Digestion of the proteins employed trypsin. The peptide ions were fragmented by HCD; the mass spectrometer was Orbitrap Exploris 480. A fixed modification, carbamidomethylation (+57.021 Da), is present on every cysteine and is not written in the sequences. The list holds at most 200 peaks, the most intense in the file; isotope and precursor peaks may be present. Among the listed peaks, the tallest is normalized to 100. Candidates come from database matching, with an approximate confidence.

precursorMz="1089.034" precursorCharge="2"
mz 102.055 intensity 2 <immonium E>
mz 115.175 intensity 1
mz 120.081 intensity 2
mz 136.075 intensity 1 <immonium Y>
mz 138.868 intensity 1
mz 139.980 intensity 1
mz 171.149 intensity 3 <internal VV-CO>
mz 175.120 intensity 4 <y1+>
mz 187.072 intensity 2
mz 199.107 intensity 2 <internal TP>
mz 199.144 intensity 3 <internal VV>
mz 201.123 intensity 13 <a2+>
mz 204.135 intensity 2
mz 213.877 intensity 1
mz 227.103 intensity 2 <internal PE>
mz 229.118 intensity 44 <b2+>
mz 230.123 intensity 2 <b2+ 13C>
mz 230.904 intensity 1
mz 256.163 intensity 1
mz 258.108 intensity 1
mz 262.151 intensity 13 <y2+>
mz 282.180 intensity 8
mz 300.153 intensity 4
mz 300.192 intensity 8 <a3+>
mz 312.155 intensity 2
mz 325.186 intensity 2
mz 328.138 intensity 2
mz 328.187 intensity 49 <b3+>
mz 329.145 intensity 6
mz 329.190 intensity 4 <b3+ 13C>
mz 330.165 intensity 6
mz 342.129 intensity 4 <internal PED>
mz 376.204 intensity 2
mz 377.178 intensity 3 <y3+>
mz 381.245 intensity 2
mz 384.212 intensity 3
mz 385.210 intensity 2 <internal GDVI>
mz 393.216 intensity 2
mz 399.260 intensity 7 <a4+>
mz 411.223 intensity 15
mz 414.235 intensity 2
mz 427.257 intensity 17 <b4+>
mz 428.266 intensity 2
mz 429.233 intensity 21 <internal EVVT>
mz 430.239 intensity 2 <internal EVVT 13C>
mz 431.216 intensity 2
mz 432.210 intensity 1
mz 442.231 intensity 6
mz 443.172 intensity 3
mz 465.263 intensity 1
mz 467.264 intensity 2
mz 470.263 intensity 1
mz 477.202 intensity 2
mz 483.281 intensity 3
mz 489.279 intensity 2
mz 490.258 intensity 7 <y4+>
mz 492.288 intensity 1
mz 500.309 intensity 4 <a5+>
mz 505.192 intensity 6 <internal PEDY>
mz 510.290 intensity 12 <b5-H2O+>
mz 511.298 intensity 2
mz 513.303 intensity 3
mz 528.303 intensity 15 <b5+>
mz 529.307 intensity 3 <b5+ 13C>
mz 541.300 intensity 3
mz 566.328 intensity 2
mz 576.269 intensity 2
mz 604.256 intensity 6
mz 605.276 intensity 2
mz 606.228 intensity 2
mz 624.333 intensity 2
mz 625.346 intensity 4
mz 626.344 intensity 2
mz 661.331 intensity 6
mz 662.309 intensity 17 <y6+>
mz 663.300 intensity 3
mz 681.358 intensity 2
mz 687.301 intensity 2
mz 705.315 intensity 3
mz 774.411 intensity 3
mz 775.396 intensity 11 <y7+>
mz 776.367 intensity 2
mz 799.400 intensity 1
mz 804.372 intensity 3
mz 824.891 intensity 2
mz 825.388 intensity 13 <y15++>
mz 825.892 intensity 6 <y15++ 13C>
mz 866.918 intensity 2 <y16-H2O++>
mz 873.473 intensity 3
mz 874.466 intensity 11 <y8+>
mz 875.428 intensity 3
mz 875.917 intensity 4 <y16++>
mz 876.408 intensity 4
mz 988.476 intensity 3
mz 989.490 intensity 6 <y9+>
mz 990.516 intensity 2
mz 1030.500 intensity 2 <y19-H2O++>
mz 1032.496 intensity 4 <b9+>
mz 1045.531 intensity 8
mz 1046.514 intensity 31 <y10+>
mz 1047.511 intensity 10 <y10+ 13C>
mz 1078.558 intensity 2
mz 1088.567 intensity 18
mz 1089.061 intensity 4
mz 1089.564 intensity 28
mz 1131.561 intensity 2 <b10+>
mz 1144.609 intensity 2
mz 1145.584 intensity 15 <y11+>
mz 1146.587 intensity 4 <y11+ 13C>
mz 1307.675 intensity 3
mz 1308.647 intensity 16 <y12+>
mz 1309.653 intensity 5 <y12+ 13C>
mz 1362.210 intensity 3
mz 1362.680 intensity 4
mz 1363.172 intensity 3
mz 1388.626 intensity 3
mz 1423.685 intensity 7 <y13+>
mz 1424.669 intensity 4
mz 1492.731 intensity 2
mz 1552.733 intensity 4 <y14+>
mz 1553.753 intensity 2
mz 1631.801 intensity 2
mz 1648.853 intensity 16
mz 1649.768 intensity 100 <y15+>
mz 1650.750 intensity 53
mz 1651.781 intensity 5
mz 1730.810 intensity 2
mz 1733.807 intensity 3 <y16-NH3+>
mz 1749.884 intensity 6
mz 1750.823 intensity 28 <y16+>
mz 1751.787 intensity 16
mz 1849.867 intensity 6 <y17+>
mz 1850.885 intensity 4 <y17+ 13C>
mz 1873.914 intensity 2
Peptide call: VEVVTPEDYVGDVIGDLN(+0.98)SR
Reliability: 0.99
Formula: C94H149N23O36 | Intensity explained: 61% | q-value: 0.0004 | Order not fixed by the main ion series: V1-E2, G15-D16